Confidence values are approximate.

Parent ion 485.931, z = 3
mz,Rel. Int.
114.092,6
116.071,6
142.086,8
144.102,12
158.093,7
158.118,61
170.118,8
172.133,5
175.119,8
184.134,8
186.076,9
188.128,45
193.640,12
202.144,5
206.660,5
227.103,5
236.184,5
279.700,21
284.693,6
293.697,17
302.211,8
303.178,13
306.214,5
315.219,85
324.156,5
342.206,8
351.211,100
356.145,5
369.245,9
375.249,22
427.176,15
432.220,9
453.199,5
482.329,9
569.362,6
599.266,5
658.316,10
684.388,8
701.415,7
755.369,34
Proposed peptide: (+229.16)-RLSDPPEEAGR [very strong, 99%]
Modified residues: a TMT 6/10/11-plex tag on the N-terminus
Molecular formula: C58[13C]4H103N18[15N]O21
Calculated mass: 1454.7680 Da
Share of listed intensity explained: 44%
Cleavages seen: 7 of 10
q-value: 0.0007
Organism: Mus musculus
Observed mass: 1454.771 Da
Order not fixed by the main ion series: L2-S3, P6-E7, A9-G10
Fragment matches:
mz,ion
158.093,y1-NH3
175.119,y1
193.640,b1 2+
227.103,int PE
284.693,b3-H2O 2+
293.697,b3 2+
303.178,y3
324.156,int PPE
342.206,b4-H2O 2+
351.211,b4 2+
356.145,int PEE
432.220,y4
453.199,int PPEE
482.329,b2-NH3
569.362,b3-NH3
658.316,y6
684.388,b4-NH3
701.415,b4
755.369,y7

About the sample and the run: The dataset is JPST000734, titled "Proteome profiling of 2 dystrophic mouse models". The specimen is from Mus musculus. Recorded for this sample: strain: C57BL/6 background; material: tibialis anterior muscle; health: mixed: healthy and Duchenne muscular dystrophy models; time: 16 weeks of age; multiplexed genotypes: wild type, mdx, mdx52 (3 mice each); fraction: IEF fraction 62. The protease here was trypsin. The measurements used Q Exactive as the mass spectrometer and HCD for fragmentation.